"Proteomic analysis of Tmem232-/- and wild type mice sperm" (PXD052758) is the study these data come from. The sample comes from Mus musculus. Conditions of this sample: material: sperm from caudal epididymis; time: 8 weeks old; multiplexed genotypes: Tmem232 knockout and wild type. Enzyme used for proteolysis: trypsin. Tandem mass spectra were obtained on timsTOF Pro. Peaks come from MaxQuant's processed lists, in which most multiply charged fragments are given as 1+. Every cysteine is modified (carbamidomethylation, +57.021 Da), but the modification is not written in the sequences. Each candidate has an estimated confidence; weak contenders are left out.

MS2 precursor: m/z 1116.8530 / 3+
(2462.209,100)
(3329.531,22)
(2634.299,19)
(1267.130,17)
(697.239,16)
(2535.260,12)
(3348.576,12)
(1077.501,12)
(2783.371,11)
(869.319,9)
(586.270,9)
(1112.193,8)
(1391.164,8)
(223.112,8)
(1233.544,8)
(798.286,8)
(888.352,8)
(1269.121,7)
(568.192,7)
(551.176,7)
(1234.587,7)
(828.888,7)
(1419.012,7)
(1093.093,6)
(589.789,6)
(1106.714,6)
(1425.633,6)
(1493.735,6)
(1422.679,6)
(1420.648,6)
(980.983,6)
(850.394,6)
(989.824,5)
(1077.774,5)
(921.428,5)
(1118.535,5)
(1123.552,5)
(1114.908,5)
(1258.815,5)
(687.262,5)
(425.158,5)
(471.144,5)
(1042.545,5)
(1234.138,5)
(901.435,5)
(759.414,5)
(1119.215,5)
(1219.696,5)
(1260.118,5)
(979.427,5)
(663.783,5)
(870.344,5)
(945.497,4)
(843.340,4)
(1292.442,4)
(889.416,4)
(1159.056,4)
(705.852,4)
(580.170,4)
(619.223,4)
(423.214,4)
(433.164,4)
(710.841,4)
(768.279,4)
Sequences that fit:
- SYDSDFTAPLVFYHVWPALMENDCVIMK (tentative)
Precursor neutral mass: 3347.537 Da
What each peak is: 1420.648 is y(12) | 710.841 is y(12)++ | 2462.209 is y(20) | 1267.130 is y(21)++ | 2634.299 is y(22) | 1391.164 is y(23)++ | 568.192 is b(5) | 1234.587 is y(10)-H2O | 697.239 is b(6)-H2O | 798.286 is b(7)-H2O | 869.319 is b(8)-H2O | 223.112 is a(2) | 423.214 is internal-HVW